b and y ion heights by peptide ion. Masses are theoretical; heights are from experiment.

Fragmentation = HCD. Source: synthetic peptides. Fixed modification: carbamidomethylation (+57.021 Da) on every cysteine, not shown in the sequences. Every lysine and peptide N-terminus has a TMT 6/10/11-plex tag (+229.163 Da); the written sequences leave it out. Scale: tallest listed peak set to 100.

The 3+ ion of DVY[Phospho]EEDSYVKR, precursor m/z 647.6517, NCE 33
-----
175.119 <11%> [y1]
266.692 <2%> [y2^2+]
316.226 <3%> [y3^2+]
345.197 <7%> [b1]
397.758 <4%> [y4^2+]
441.274 <100%> [y5^2+]
444.266 <5%> [b2]
498.787 <19%> [y6^2+]
563.309 <8%> [y7^2+]
687.295 <3%> [b3]
749.345 <3%> [y9^2+]
798.879 <9%> [y10^2+]
816.338 <6%> [b4]
883.918 <13%> [b10^2+]
945.380 <7%> [b5]
1060.407 <27%> [b6]
1147.439 <3%> [b7]
-----

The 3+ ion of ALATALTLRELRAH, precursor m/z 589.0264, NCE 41
-----
156.077 <100%> [y1]
227.114 <19%> [y2]
301.207 <38%> [b1]
414.291 <29%> [b2]
447.767 <4%> [y7^2+]
485.328 <46%> [b3]
496.299 <26%> [y4]
570.869 <15%> [b9^2+]
586.376 <59%> [b4]
625.342 <14%> [y5]
635.390 <18%> [b10^2+]
657.413 <80%> [b5]
676.394 <11%> [y12^2+]
691.932 <13%> [b11^2+]
770.497 <30%> [b6]
871.545 <7%> [b7]
-----

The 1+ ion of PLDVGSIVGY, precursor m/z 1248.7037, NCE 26
-----
440.307 <10%> [b2]
555.334 <48%> [b3]
654.402 <29%> [b4]
694.377 <1%> [y7]
711.424 <11%> [b5]
798.456 <30%> [b6]
911.540 <65%> [b7]
1010.608 <100%> [b8]
1067.630 <37%> [b9]
-----

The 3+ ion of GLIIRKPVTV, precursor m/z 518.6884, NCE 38
-----
118.086 <9%> [y1]
219.134 <48%> [y2]
287.192 <12%> [b1]
391.776 <32%> [b5^2+]
400.276 <52%> [b2]
415.255 <18%> [y4]
464.811 <4%> [y6^2+]
513.360 <100%> [b3]
521.353 <11%> [y7^2+]
570.405 <4%> [b6^2+]
577.895 <14%> [y8^2+]
618.931 <5%> [b7^2+]
626.444 <20%> [b4]
634.437 <7%> [y9^2+]
668.466 <5%> [b8^2+]
772.513 <14%> [y5]
782.545 <9%> [b5]
1041.698 <2%> [y7]
-----

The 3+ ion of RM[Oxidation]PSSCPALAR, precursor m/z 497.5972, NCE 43
-----
175.119 <67%> [y1]
193.639 <32%> [b1^2+]
246.156 <9%> [y2]
264.169 <18%> [y5^2+]
267.157 <2%> [b2^2+]
344.184 <4%> [y6^2+]
359.240 <14%> [y3]
386.271 <4%> [b1]
402.715 <1%> [b5^2+]
430.277 <26%> [y4]
479.742 <3%> [y9^2+]
482.731 <13%> [b6^2+]
527.330 <100%> [y5]
531.257 <3%> [b7^2+]
566.776 <7%> [b8^2+]
623.318 <1%> [b9^2+]
687.361 <14%> [y6]
774.393 <16%> [y7]
861.425 <6%> [y8]
958.477 <13%> [y9]
-----

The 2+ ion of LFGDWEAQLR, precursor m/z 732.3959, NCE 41
-----
175.119 <65%> [y1]
288.203 <10%> [y2]
343.254 <50%> [b1]
416.262 <7%> [y3]
487.299 <49%> [y4]
490.323 <16%> [b2]
547.344 <9%> [b3]
616.341 <7%> [y5]
662.371 <100%> [b4]
802.421 <90%> [y6]
848.450 <37%> [b5]
917.448 <4%> [y7]
974.469 <15%> [y8]
977.493 <37%> [b6]
1048.530 <16%> [b7]
1121.537 <25%> [y9]
1176.589 <6%> [b8]
-----

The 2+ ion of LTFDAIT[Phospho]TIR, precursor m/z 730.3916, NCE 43
-----
175.119 <81%> [y1]
288.203 <11%> [y2]
343.254 <100%> [b1]
389.251 <13%> [y3]
444.302 <30%> [b2]
591.370 <11%> [b3]
706.397 <90%> [b4]
777.434 <44%> [b5]
890.518 <8%> [b6]
-----

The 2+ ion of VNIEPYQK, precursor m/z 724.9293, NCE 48
-----
329.239 <63%> [b1]
376.276 <28%> [y1]
443.282 <100%> [b2]
504.334 <15%> [y2]
556.366 <16%> [b3]
667.398 <6%> [y3]
685.408 <12%> [b4]
764.450 <15%> [y4]
893.493 <1%> [y5]
-----

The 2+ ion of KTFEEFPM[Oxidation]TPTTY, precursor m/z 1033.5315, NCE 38
-----
182.081 <30%> [y1]
283.129 <63%> [y2]
384.177 <11%> [y3]
481.229 <47%> [y4]
582.277 <10%> [y5]
587.428 <51%> [b1]
620.853 <100%> [b6^2+]
669.379 <34%> [b7^2+]
688.476 <16%> [b2]
742.897 <13%> [b8^2+]
793.420 <1%> [b9^2+]
826.365 <1%> [y7]
835.544 <14%> [b3]
964.587 <38%> [b4]
1093.629 <75%> [b5]
1240.698 <43%> [b6]
1337.751 <5%> [b7]
-----

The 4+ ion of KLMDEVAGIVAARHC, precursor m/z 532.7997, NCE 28
-----
179.048 <8%> [y1]
307.645 <7%> [y5^2+]
316.107 <4%> [y2]
357.179 <23%> [y6^2+]
413.721 <3%> [y7^2+]
442.232 <4%> [y8^2+]
473.793 <9%> [b4^2+]
477.751 <3%> [y9^2+]
538.315 <15%> [b5^2+]
543.246 <19%> [y4]
587.849 <23%> [b6^2+]
605.031 <9%> [b13^3+]
614.283 <34%> [y5]
623.367 <12%> [b7^2+]
650.717 <14%> [b14^3+]
651.878 <100%> [b8^2+]
708.420 <50%> [b9^2+]
713.351 <24%> [y6]
757.954 <7%> [b10^2+]
883.457 <5%> [y8]
-----

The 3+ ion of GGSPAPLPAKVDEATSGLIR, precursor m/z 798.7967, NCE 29
-----
175.119 <34%> [y1]
287.192 <5%> [b1]
288.203 <3%> [y2]
344.213 <8%> [b2]
431.245 <35%> [b3]
458.309 <3%> [y4]
528.298 <3%> [b4]
545.341 <3%> [y5]
599.335 <62%> [b5]
646.388 <5%> [y6]
667.913 <34%> [b10^2+]
696.388 <5%> [b6]
709.414 <10%> [y11^2+]
717.425 <33%> [y7]
774.961 <69%> [b12^2+]
793.459 <100%> [y13^2+]
809.472 <47%> [b7]
839.482 <21%> [b13^2+]
846.468 <51%> [y8]
850.001 <3%> [y14^2+]
875.001 <6%> [b14^2+]
898.528 <36%> [y15^2+]
925.525 <5%> [b15^2+]
934.046 <6%> [y16^2+]
961.495 <18%> [y9]
969.041 <6%> [b16^2+]
977.562 <5%> [b9]
982.573 <36%> [y17^2+]
997.552 <22%> [b17^2+]
1026.089 <7%> [y18^2+]
1054.094 <23%> [b18^2+]
1054.599 <31%> [y19^2+]
1060.563 <18%> [y10]
1110.636 <28%> [b19^2+]
1417.821 <4%> [y11]
1488.858 <5%> [y12]
1585.911 <21%> [y13]
1796.048 <3%> [y15]
-----

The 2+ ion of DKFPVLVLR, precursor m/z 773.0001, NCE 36
-----
175.119 <67%> [y1]
288.203 <7%> [y2]
345.197 <19%> [b1]
387.271 <5%> [y3]
473.792 <9%> [b4^2+]
500.355 <5%> [y4]
523.326 <53%> [b5^2+]
579.868 <87%> [b6^2+]
599.424 <2%> [y5]
600.905 <100%> [y8^2+]
629.402 <66%> [b7^2+]
685.944 <25%> [b8^2+]
696.477 <24%> [y6]
702.455 <17%> [b2]
843.545 <14%> [y7]
849.523 <21%> [b3]
946.576 <3%> [b4]
1045.645 <20%> [b5]
1158.729 <22%> [b6]
1200.803 <24%> [y8]
1257.797 <21%> [b7]
1370.881 <28%> [b8]
-----

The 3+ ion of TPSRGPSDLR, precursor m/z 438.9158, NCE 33
-----
175.119 <6%> [y1]
288.203 <57%> [y2]
294.161 <2%> [y5^2+]
331.218 <4%> [b1]
336.206 <5%> [b4^2+]
364.716 <1%> [b5^2+]
456.759 <1%> [b7^2+]
490.262 <1%> [y4]
492.765 <3%> [y9^2+]
514.272 <100%> [b8^2+]
570.814 <4%> [b9^2+]
587.315 <2%> [y5]
644.336 <4%> [y6]
-----

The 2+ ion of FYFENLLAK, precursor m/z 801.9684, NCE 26
-----
376.276 <83%> [y1]
377.239 <83%> [b1]
447.313 <100%> [y2]
540.302 <50%> [b2]
560.397 <50%> [y3]
673.481 <17%> [y4]
687.370 <33%> [b3]
787.524 <50%> [y5]
816.413 <50%> [b4]
916.567 <33%> [y6]
930.456 <33%> [b5]
1043.540 <50%> [b6]
1063.635 <50%> [y7]
1156.624 <67%> [b7]
1226.698 <67%> [y8]
1227.661 <83%> [b8]
-----